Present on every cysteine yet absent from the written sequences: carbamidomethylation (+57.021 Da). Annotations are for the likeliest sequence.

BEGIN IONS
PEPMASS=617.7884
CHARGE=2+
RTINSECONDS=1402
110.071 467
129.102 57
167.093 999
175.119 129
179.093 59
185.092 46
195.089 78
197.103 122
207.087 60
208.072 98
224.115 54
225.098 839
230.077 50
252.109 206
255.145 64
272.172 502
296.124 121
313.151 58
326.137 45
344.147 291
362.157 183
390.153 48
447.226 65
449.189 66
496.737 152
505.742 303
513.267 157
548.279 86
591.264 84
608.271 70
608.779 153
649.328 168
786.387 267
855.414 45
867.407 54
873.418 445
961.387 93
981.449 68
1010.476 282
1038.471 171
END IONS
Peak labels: [(225.10, "b2"), (110.07, "Imm-H"), (873.42, "y8"), (505.74, "y9²⁺"), (1010.48, "y9"), (786.39, "y7"), (362.16, "b3"), (649.33, "y6"), (608.78, "parent-H2O²⁺"), (496.74, "y9-H2O²⁺"), (175.12, "y1"), (197.10, "a2"), (548.28, "y5"), (449.19, "b4"), (207.09, "b2-H2O"), (855.41, "y8-H2O")]
Match: SHHSHTTSQGR, 0.99
Molecular formula: C48H75N21O18
Precursor error: +1.9 ppm
Matched intensity: 52%
Bond coverage: 6 of 10
Taxon: Homo sapiens
Precursor neutral mass: 1233.562 Da
Cleavage: one end was not made by the enzyme
Residues the ladder does not order: S1-H2, T7-G10

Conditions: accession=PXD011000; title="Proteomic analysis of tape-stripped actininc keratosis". Sampled organism(s): Homo sapiens. Sample conditions: material: skin stratum corneum (tape strip); clinical group: actinic keratosis lesion. Proteins were cut into peptides with trypsin. Which instrument and fragmentation? Q Exactive and HCD.